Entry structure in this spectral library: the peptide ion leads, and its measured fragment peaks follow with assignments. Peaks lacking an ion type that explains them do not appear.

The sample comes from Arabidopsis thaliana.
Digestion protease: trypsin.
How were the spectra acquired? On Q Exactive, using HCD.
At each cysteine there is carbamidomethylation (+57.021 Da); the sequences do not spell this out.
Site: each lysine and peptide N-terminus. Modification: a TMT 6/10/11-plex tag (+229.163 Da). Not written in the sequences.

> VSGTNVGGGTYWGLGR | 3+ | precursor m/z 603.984
136.07|31 <immonium Y>
159.09|23 <immonium W>
175.12|48 <y1>
230.17|92 <whole tag>
286.15|16 <y5-NH3(2+)>
301.24|30 <a1>
329.24|100 <b1>
402.24|26 <y4>
473.29|10 <b3>
574.34|20 <b4>
588.32|31 <y5>
660.38|12 <a5>
688.38|87 <b5>
751.38|15 <y6>
966.48|10 <y9>
1023.50|39 <y10>
Probability correct: 99%

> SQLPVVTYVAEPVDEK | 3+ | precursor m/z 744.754
136.07|100 <immonium Y>
169.13|30 <int(PV-CO)>
183.11|15 <int(VT-H2O)>
197.13|13 <int(PV)>
201.09|7 <int(AE)>
201.12|6 <int(VT)>
230.17|78 <whole tag>
237.12|8 <int(TY-CO)>
265.12|9 <int(TY)>
312.15|6 <int(PVD)>
376.27|62 <y1>
408.74|11 <y5(2+)>
445.26|20 <b2>
487.31|7 <y2-H2O>
505.32|34 <y2>
506.31|7 <y2 13C>
530.35|8 <a3>
558.34|79 <b3>
620.34|38 <y3>
719.41|18 <y4>
720.40|9 <y4 13C>
726.47|7 <a5>
754.46|69 <b5>
816.46|100 <y5>
853.53|35 <b6>
927.50|6 <y6-H2O>
936.57|47 <b7-H2O>
945.51|12 <y6>
954.58|33 <b7>
1016.53|20 <y7>
1099.64|9 <b8-H2O>
1115.62|7 <y8>
1117.64|8 <b8>
Probability correct: 99%

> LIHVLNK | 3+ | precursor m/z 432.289
110.07|100 <immonium H>
230.17|34 <whole tag>
231.18|3 <whole tag 13C>
297.20|30 <b3(2+)>
315.26|5 <a1>
343.25|28 <b1>
346.74|3 <b4(2+)>
376.27|18 <y1>
428.34|7 <a2>
456.34|69 <b2>
473.29|5 <y2-NH3>
490.32|32 <y2>
565.40|8 <a3>
593.40|29 <b3>
603.40|32 <y3>
702.47|5 <y4>
Probability correct: 99%